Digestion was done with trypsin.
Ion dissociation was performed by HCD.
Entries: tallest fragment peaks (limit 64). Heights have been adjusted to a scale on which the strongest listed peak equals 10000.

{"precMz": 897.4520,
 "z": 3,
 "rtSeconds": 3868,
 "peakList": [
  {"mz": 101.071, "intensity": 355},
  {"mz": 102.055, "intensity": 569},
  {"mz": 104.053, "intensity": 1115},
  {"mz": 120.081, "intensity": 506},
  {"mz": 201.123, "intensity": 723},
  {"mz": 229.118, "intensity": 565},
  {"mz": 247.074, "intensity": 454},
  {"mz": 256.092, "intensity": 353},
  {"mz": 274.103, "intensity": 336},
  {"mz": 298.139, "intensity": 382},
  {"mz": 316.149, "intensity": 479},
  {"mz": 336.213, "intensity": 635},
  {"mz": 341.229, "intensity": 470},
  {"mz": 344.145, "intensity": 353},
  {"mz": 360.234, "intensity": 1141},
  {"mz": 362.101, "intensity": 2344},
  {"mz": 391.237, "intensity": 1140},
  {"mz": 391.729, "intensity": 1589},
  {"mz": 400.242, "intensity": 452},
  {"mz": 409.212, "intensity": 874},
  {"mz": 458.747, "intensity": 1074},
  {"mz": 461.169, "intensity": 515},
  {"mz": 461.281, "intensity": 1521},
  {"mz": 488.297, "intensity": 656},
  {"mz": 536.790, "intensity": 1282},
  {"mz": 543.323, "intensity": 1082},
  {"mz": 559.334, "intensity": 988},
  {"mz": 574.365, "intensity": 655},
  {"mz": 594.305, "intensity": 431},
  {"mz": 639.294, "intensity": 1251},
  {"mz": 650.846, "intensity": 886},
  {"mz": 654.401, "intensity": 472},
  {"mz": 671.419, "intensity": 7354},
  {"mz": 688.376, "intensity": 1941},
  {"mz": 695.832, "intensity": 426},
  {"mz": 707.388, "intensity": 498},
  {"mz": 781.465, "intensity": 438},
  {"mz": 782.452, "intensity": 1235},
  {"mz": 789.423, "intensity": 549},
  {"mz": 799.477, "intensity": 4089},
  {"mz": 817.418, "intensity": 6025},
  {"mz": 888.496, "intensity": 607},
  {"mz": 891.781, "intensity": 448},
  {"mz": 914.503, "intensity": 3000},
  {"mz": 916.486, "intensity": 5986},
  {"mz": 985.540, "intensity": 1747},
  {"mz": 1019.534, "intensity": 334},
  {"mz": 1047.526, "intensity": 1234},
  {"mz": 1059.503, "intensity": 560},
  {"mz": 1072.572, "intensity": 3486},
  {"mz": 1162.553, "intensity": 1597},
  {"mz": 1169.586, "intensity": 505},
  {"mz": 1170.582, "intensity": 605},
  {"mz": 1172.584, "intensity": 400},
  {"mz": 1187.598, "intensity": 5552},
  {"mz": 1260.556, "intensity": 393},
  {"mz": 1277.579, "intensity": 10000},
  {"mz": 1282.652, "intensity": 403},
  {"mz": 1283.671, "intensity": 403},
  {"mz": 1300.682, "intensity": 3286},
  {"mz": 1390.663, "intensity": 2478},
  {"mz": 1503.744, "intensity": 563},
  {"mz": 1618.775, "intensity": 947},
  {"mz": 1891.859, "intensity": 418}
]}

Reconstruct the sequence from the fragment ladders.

The precursor sits at m/z 897.4520 with charge 3+, so the neutral mass is 2689.334 Da.

Beginning at water plus a proton (19.018), read the y ions from the C-terminus:
y(n) 360.234: +341.216 = a stretch of undetermined residues
y(n) 461.281: +101.047 = T
y(n) 574.365: +113.084 = L/I
y(n) 671.419: +97.054 = P
y(n) 799.477: +128.058 = Q
y(n) 914.503: +115.026 = D
y(n) 985.540: +71.037 = A
y(n) 1072.572: +87.032 = S
y(n) 1187.598: +115.026 = D
y(n) 1300.682: +113.084 = L/I
Going from the last y ion to the whole peptide (MH+): 1389.66 = a stretch of undetermined residues

b ladder (N-terminus first), start = proton (1.007):
b(n) 341.229: +340.222 = a stretch of undetermined residues
b(n) 488.297: +147.068 = F
b(n) 559.334: +71.037 = A
b(n) 688.376: +129.042 = E
b(n) 817.418: +129.042 = E
b(n) 916.486: +99.068 = V
b(n) 1047.526: +131.040 = M
b(n) 1162.553: +115.027 = D
b(n) 1277.579: +115.026 = D
b(n) 1390.663: +113.084 = L/I
b(n) 1503.744: +113.081 = L/I
b(n) 1618.775: +115.031 = D
b(n) 1891.859: +273.084 = a stretch of undetermined residues

Result: [340.222]FAEEVMDDLLDSADQPLT[341.216], incomplete where a mass is shown. Leu and Ile weigh the same, so both are written L.

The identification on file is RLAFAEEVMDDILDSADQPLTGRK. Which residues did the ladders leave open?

- RLA: calculated 340.222, observed 340.222
- GRK: calculated 341.218, observed 341.216
Calculated mass 2689.338 Da; observed 2689.334 Da.

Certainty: almost certain, 99%
Matched peaks: imm. Q (101.071), imm. E (102.055), imm. M (104.053), imm. F (120.081), internal EV-CO (201.123), internal EV (229.118), internal MD (247.074), internal DSA-H2O (256.092), internal DSA (274.103), internal LDS-H2O (298.139), internal LDS (316.149), y6++ (336.213), b3 (341.229), internal DDI (344.145), y3 (360.234), internal MDD (362.101), y7-H2O++ (391.237), y7-NH3++ (391.729), y7++ (400.242), b7++ (409.212), b8++ (458.747), internal VMDD (461.169), y4 (461.281), b4 (488.297), y10++ (536.790), b5 (559.334), y5 (574.365), y11++ (594.305), b11++ (639.294), y12++ (650.846), y6 (671.419), b6 (688.376), b12++ (695.832), y13++ (707.388), y7-H2O (781.465), y7-NH3 (782.452), a7 (789.423), y7 (799.477), b7 (817.418), a8 (888.496), parent-NH3+++ (891.781), y8 (914.503), b8 (916.486), y9 (985.540), a9 (1019.534), b9 (1047.526), y10 (1072.572), b10 (1162.553), y11-H2O (1169.586), y11-NH3 (1170.582), y11 (1187.598), b11-NH3 (1260.556), b11 (1277.579), y12 (1300.682), b12 (1390.663), b13 (1503.744), b14 (1618.775), b17 (1891.859)